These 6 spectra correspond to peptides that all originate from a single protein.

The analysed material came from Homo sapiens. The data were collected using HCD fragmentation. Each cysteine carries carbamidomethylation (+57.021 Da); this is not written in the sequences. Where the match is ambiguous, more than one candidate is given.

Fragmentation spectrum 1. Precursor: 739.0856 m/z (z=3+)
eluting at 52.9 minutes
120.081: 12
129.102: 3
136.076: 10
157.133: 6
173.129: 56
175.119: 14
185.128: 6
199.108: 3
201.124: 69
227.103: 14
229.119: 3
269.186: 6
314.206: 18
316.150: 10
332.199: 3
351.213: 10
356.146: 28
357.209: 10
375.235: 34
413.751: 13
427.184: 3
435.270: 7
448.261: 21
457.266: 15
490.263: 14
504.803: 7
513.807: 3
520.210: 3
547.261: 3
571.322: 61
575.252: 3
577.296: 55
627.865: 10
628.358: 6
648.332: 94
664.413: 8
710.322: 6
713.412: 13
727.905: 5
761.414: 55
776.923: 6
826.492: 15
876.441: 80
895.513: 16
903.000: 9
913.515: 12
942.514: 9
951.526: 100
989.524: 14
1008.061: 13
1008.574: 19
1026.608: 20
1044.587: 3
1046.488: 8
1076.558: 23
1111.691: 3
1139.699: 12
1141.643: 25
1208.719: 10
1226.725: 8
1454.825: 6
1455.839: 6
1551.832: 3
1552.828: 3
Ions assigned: y_1 +R 175.119, y_3 +SL 375.235, y_4 +D 490.263, y_5 +S 577.296, y_6 +A 648.332, y_7 +I 761.414, y_8 +D 876.441, y_9 +L 989.524, y_10 +S 1076.558, y_15 1551.832, y_17(2+) +PR 903.000, y_18(2+) +P 951.526, y_19(2+) +L 1008.061, b_2 +SL 201.124, b_3 +L 314.206, b_6 +PPR 664.413, b_10 1026.608, b_10(2+) 513.807, b_11 +L 1139.699, b_12 +S 1226.725, b_14 +LD 1454.825, y_18-H2O(2+) 942.514, b_10-H2O(2+) 504.803, b_12-H2O 1208.719, a_2 173.129, a_11 1111.691, internal-AL-CO 157.133, internal-AL 185.128, internal-LD 229.119, internal-SLD 316.150, internal-PPR 351.213, b_14 isotope 1455.839, y_15 isotope 1552.828
Call: SLLPPRPPPALSLDIASDSLR (almost certain)

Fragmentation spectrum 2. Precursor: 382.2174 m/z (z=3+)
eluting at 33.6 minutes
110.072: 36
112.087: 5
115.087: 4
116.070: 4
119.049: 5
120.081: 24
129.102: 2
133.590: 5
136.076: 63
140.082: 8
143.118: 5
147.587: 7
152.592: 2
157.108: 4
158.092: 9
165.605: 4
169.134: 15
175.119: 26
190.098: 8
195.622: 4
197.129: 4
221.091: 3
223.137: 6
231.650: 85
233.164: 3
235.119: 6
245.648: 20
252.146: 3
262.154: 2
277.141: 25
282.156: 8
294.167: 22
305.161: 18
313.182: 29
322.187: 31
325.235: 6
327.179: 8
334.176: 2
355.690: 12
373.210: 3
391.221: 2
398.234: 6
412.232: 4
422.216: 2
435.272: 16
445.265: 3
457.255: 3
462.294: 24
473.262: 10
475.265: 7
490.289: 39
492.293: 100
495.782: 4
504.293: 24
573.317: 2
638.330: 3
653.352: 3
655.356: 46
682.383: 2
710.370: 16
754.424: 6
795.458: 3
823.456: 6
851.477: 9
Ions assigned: y_1 +R 175.119, y_2 +F 322.187, y_3 +L 435.272, y_4 +G 492.293, y_5 +Y 655.356, y_6 +V 754.424, y_6(3+) 252.146, y_7 +P 851.477, y_8(2+) +R 504.293, b_2 +HR 294.167, b_2(2+) 147.587, b_3 +P 391.221, b_4 +V 490.289, b_4(2+) 245.648, b_5 +Y 653.352, b_5(2+) 327.179, b_6 +G 710.370, b_6(2+) 355.690, b_7 +L 823.456, b_7(2+) 412.232, y_1-H2O 157.108, y_1-NH3 158.092, y_2-NH3 305.161, y_4-NH3 475.265, y_5-NH3 638.330, y_8-NH3(2+) 495.782, b_2-NH3 277.141, b_3-H2O 373.210, b_4-NH3 473.262, a_4 462.294, a_7 795.458, internal-PV-CO 169.134, internal-PV 197.129, internal-YG 221.091, internal-YGL 334.176, Imm-H 110.072, Imm-R-NH3 112.087, Imm-F 120.081, Imm-Y 136.076
Call: HRPVYGLFR (almost certain)

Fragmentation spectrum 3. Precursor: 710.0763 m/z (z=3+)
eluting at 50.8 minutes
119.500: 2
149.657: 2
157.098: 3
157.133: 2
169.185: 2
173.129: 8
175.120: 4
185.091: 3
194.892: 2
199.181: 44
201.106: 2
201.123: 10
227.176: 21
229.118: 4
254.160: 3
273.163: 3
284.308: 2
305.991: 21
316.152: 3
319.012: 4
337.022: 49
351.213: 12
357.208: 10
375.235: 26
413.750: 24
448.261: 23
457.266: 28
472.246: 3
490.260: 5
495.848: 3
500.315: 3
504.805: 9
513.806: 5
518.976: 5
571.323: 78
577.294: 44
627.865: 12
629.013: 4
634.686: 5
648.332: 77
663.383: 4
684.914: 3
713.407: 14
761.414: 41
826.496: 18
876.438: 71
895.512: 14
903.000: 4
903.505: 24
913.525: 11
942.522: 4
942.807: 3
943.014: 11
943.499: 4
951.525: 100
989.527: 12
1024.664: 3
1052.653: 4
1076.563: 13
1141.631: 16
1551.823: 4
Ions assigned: y_1 +R 175.120, y_3 +SL 375.235, y_4 +D 490.260, y_5 +S 577.294, y_6 +A 648.332, y_7 +I 761.414, y_8 +D 876.438, y_9 +L 989.527, y_10 +S 1076.563, y_15 1551.823, y_17(2+) +PR 903.000, y_18(2+) +P 951.525, y_18(3+) 634.686, b_2 +LL 227.176, b_10 1052.653, y_4-H2O 472.246, y_6-NH3(2+) 316.152, y_18-H2O(2+) 942.522, y_18-NH3(2+) 943.014, a_2 199.181, a_10 1024.664, internal-LS-CO 173.129, internal-LS 201.123, internal-LD 229.118, internal-PR 254.160, internal-PPR 351.213
Call: LLPPRPPPALSLDIASDSLR (almost certain)

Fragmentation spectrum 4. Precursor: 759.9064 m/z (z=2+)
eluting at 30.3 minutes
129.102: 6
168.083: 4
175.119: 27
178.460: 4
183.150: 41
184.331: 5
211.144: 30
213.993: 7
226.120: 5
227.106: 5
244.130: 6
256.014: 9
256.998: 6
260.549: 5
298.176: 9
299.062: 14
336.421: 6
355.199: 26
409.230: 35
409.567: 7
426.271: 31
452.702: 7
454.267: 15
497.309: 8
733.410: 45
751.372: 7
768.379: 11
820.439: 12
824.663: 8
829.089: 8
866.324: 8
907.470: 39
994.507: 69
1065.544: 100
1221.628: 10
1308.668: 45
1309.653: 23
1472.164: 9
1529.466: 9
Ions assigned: y_1 +R 175.119, y_3 +PH 409.230, y_6 +PNL 733.410, y_7 +S 820.439, y_8 +S 907.470, y_9 +S 994.507, y_10 +A 1065.544, y_12 +GV 1221.628, y_13 +S 1308.668, b_2 +PL 211.144, b_3 +S 298.176, b_4 +G 355.199, b_5 +V 454.267, b_9-H2O 768.379, a_2 183.150, a_5 426.271, internal-SGV-H2O 226.120, internal-SGV 244.130
Call: PLSGVASSSPNLPHR (almost certain)

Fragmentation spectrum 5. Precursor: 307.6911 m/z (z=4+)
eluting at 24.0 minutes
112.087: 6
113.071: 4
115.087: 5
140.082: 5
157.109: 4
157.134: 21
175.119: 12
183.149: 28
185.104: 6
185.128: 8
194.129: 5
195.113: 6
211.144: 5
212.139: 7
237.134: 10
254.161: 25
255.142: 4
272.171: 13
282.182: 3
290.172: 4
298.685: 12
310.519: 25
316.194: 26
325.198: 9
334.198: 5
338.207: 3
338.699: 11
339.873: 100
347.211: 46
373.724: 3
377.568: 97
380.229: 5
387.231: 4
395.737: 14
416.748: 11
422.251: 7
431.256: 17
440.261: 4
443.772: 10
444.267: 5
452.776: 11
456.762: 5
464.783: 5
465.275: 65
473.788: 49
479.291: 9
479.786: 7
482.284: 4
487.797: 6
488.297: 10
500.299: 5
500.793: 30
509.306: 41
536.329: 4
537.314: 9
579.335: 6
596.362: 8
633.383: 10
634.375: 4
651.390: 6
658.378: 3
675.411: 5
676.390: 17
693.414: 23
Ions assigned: y_1 +R 175.119, y_2 +P 272.171, y_5 +PAR 596.362, y_5(2+) 298.685, y_6 +P 693.414, y_6(2+) 347.211, y_8(2+) +PR 473.788, y_8(3+) 316.194, y_9(2+) +A 509.306, y_9(3+) 339.873, y_10(3+) +I 377.568, b_2 +PI 211.144, b_3 +A 282.182, y_1-H2O 157.109, y_2-H2O 254.161, y_2-NH3 255.142, y_4-NH3 482.284, y_5-NH3 579.335, y_5-NH3(2+) 290.172, y_6-NH3 676.390, y_6-NH3(2+) 338.699, y_7-NH3(2+) 416.748, y_8-NH3(2+) 465.275, y_9-NH3(2+) 500.793, a_2 183.149, internal-IA-CO 157.134, internal-IA 185.128, internal-PP 195.113, internal-APR 325.198, internal-APRP 422.251, Imm-R-NH3 112.087
Call: PIAPRPPARPR (almost certain)

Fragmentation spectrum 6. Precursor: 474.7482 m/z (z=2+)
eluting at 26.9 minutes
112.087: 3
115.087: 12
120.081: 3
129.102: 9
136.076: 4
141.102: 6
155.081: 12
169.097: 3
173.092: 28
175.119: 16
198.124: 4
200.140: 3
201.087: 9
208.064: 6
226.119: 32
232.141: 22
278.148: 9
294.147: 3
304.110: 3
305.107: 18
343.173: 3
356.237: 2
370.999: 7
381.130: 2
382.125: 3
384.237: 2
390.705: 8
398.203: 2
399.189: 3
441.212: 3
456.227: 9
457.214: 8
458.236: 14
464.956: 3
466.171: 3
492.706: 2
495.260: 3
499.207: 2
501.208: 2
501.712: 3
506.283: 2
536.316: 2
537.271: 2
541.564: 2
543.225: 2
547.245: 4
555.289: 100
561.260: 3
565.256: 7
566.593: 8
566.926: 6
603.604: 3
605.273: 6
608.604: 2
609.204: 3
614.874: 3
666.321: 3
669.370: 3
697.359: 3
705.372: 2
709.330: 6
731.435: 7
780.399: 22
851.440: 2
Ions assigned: y_1 +R 175.119, y_2 +G 232.141, y_4 +PE 458.236, y_5 +P 555.289, y_5(2+) 278.148, y_7 +PQ 780.399, y_7(2+) 390.705, y_8 +A 851.440, b_2 +PA 169.097, y_3-H2O 343.173, y_4-NH3 441.212, y_6-NH3 666.321, a_2 141.102, internal-PQ-CO 198.124, internal-PQ 226.119, Imm-R-NH3 112.087
Call: PAPQPPEGR (almost certain)

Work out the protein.
Phosphatidylinositol polyphosphate 5-phosphatase type IV (INPP5E, Q9NRR6).

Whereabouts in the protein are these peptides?
PAPQPPEGR (13-21), PIAPRPPARPR (69-79), PLSGVASSSPNLPHR (160-174), SLLPPRPPPALSLDIASDSLR (187-207), LLPPRPPPALSLDIASDSLR (188-207), HRPVYGLFR (584-592).

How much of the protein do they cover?
Coverage by residue: 65 of 644 (10%).